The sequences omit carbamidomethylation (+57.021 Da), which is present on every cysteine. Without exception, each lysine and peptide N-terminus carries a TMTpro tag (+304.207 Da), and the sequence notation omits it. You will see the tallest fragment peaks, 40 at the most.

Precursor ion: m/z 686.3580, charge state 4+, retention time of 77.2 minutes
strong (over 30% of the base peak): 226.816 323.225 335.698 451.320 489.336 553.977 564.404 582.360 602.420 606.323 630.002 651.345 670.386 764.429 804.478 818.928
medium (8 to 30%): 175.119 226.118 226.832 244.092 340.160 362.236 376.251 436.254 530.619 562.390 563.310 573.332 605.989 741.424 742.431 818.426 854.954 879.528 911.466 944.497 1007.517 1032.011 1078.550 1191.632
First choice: MSQIQDALPQNMDSPTVMK
How sure: very high
Chemical formula: C104[13C]14H198N26[15N]4O37S3 | Calculated monoisotopic mass: 2741.4047 Da | Precursor error: -0.7 ppm | Share of listed intensity explained: 26% | Cleavages seen: 9 of 18 | Protein match: Acriflavin resistance protein (acrF, Q6MPG6) | Protein's organism: Bdellovibrio bacteriovorus | Observed mass: 2741.403 Da
Labelled peaks:
| m/z | ion |
|---|---|
| 340.160 | internal PQN |
| 436.254 | b1 |
| 451.320 | y1 |
| 582.360 | y2 |
| 651.345 | b3 |
| 764.429 | b4 |
| 879.528 | y5 |
| 1007.517 | b6 |
| 1078.550 | b7 |
| 1191.632 | b8 |

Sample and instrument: The sample is from Bdellovibrio bacteriovorus HD100. Sample conditions: strain: HD100 and K-12 MG1655; material: cell pellet; genotype: wild type; medium: Ca/HEPES buffer. Proteins were digested with trypsin. Note that the instrument was Orbitrap Fusion Lumos.